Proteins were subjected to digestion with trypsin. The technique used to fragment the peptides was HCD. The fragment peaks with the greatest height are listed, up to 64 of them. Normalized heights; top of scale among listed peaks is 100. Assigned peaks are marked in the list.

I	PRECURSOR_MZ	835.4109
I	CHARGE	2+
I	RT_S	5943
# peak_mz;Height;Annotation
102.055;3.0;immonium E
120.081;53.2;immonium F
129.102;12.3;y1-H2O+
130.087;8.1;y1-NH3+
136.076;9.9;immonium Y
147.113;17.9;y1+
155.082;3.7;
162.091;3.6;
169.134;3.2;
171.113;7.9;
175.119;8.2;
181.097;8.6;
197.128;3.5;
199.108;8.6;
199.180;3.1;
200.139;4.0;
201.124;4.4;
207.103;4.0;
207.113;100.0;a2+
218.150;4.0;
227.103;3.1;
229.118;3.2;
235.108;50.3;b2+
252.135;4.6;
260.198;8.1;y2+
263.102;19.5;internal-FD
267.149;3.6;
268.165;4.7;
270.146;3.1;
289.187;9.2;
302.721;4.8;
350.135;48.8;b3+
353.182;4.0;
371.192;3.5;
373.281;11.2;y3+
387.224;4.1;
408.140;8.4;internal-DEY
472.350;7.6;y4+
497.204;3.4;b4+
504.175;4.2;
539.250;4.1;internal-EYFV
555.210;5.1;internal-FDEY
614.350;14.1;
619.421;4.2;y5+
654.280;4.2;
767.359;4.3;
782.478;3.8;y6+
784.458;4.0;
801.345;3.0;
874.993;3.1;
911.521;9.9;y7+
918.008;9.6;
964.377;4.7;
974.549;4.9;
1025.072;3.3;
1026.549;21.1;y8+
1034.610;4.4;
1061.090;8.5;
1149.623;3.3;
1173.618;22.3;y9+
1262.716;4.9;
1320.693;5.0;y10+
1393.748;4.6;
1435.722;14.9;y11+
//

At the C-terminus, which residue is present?
Lysine, symbol K.

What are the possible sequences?
1. SFDFFDEYFVLLK (confidence 0.99)

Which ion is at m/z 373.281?
The ion y3+ accounts for m/z 373.281: the last 3 residues (LLK), charge 1+.